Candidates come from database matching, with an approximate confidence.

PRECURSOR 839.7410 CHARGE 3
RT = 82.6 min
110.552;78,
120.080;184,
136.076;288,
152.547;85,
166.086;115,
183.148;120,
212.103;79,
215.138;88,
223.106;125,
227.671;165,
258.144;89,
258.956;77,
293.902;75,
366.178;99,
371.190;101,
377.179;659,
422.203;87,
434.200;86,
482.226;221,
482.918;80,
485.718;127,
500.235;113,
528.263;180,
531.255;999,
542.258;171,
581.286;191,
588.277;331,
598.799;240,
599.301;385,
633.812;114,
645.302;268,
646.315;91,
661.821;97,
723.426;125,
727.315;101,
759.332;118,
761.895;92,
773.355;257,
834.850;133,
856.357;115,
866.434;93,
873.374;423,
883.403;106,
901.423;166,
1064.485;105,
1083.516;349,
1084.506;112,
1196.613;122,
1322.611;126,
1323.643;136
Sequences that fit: {"ELEQVC[Carbamidomethyl]NPIISGLYQGAGGPGPGGF": 0.99}
Modified residues: carbamidomethylation on C6
Elemental formula: C111H169N29O36S
Monoisotopic mass: 2516.2006 Da
Precursor error: +0.2 ppm
Cleavages seen: 16 of 24
From protein: Heat shock 70 kDa protein 1A (HSPA1A, P0DMV8)
Observed mass: 2516.201 Da
Peptide ends: one end was not made by the enzyme
Assigned peaks:
120.08	imm. F
136.08	imm. Y
166.09	y1
212.10	internal-NP
215.14	a2
223.11	y2
258.14	internal-ISG
366.18	internal-PGPGG
371.19	internal-LEQ
377.18	y4
434.20	y5
482.23	b4-H2O
500.24	b4
531.26	y6
581.29	b5-H2O
588.28	y7
599.30	b5
645.30	y8
759.33	b6
773.36	y10
856.36	b7-NH3
873.37	b7
901.42	y11
1064.49	y12
1083.52	b9
1196.61	b10
1323.64	b12-NH3

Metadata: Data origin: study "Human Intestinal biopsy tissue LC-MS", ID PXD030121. Taxon: Homo sapiens. Recorded for this sample: material: colon biopsy tissue; clinical group: severe ulcerative colitis; treatment: none (no infliximab history). enzyme=trypsin. Peptides were fragmented with HCD and the spectra were recorded on Orbitrap Exploris 480.